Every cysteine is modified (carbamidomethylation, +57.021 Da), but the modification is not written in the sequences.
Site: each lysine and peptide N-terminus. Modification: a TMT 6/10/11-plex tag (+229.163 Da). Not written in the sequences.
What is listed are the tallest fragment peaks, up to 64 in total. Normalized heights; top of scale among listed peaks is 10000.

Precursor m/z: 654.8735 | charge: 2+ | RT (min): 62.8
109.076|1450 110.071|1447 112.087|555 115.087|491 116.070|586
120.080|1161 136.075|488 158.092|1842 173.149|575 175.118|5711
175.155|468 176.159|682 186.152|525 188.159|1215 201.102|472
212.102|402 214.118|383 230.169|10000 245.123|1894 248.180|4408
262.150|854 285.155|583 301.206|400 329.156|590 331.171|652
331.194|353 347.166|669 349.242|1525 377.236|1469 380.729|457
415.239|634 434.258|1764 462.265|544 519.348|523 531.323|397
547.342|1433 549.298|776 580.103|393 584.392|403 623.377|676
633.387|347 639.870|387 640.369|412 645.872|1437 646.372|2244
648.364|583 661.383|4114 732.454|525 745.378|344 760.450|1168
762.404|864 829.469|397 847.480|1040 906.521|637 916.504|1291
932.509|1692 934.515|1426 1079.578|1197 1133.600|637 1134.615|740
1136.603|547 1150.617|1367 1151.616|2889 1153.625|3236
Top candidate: FGLNVSSISR, 99%
Modifications: only the fixed ones; Chemical formula: C55[13C]4H98N15[15N]O17; Precursor error: -5.8 ppm; Explained intensity: 62%; Backbone bonds with an ion: 9 of 9; Source protein: SAP domain-containing ribonucleoprotein (Sarnp, Q9D1J3); Taxon: Mus musculus; Order not shown by the fragments: none
Identified fragments: 112.09 -> imm R-NH3, 120.08 -> imm F, 158.09 -> y1-NH3, 175.12 -> y1, 214.12 -> internal-NV, 230.17 -> intact tag, 245.12 -> y2-NH3, 262.15 -> y2, 285.16 -> internal-GLN, 349.24 -> a1, 377.24 -> b1, 434.26 -> b2, 462.27 -> y4, 519.35 -> a3, 547.34 -> b3, 549.30 -> y5, 633.39 -> a4, 645.87 -> prec-H2O 2+, 646.37 -> prec-H2O 2+ 13C, 648.36 -> y6, 661.38 -> b4, 732.45 -> a5, 745.38 -> y7-NH3, 760.45 -> b5, 762.40 -> y7, 829.47 -> b6-H2O, 847.48 -> b6, 906.52 -> a7, 916.50 -> b7-H2O, 932.51 -> y9, 934.52 -> b7

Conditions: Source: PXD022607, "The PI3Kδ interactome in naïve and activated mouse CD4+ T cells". Origin (species): Mus musculus. Sample conditions: material: CD4+ T cell blasts; extract: streptavidin affinity purification; mixed: p110δ-AviTag vs control pull-down, unstimulated vs TCR-stimulated. The protein sample was treated with trypsin for digestion. Mass spectrometer Q Exactive Plus, fragmentation HCD.